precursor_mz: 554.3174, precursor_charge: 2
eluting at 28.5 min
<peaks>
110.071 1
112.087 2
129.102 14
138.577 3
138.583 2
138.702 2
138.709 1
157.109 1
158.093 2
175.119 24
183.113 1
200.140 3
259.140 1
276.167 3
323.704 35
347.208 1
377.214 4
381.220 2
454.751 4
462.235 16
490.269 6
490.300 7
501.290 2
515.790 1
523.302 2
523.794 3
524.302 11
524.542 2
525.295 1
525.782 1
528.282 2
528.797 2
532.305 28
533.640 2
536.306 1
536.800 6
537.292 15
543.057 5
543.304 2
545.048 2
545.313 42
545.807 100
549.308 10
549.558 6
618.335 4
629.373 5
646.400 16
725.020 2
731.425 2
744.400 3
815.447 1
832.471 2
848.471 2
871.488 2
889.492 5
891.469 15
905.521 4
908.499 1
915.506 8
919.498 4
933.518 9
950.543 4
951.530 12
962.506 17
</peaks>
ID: KAFDRITTR
Estimated probability: 99%
Other possibilities: none found
PTMs: none; Error: +0.5 ppm; Backbone bonds with an ion: 8 of 8; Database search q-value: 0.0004; Protein: Eukaryotic translation initiation factor 3 subunit D (EIF3D, O15371); Position in protein: 204-212; Taxon: Homo sapiens; Precursor neutral mass: 1106.620 Da
Peak identities: precursor-NH3++ 545.81; precursor-H2O++ 545.31; y5++ 323.70; y1 175.12; y8-NH3 962.51; b4 462.24; y5 646.40; y7-NH3 891.47; b8 933.52; b8-H2O 915.51; y4 490.30; y8++ 490.27; y5-NH3 629.37; a8 905.52; b5 618.34; y7++ 454.75; y3 377.21; y6-NH3 744.40; y2 276.17; b2 200.14; b7 832.47; y6++ 381.22; b6 731.43; imm R-NH3 112.09; y1-NH3 158.09; b2-NH3 183.11; y2-NH3 259.14; y7 908.50; b3 347.21; y1-H2O 157.11; b7-NH3 815.45

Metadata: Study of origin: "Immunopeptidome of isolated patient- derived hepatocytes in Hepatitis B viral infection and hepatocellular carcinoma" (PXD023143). Sample: Homo sapiens. The sample: extract: HLA-I bound peptides (immunoprecipitation). Data were acquired on peptides that had not been treated with a protease. Recorded with HCD fragmentation (instrument: Orbitrap Fusion Lumos).